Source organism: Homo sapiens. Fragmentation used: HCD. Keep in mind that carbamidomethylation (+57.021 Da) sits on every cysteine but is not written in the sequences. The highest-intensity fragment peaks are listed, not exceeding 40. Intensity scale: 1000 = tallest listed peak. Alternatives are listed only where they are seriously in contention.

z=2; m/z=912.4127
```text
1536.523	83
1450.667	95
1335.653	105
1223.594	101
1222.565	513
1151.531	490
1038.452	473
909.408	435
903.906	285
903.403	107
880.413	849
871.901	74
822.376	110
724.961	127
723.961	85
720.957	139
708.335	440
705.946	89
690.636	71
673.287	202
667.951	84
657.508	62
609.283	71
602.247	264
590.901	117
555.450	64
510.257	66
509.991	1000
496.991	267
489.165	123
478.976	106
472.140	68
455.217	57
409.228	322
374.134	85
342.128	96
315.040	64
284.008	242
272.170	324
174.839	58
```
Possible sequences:
  M[Oxidation]PEDLALESNPSDHPR (confidence 0.99)
Molecular formula: C75H118N22O29S
Calculated mass: 1822.8156 Da
Organism: Homo sapiens
Peak annotations: 272.170 = y2 | 409.228 = y3 | 708.335 = y6 | 822.376 = y7 | 909.408 = y8 | 455.217 = y8²⁺ | 1038.452 = y9 | 1151.531 = y10 | 1222.565 = y11 | 1335.653 = y12 | 1450.667 = y13 | 374.134 = b3 | 489.165 = b4 | 602.247 = b5 | 673.287 = b6 | 609.283 = b6-CH4SO | 880.413 = precursor-CH4SO²⁺ | 903.403 = precursor-H2O²⁺ | 903.906 = precursor-NH3²⁺ | 342.128 = int(PED)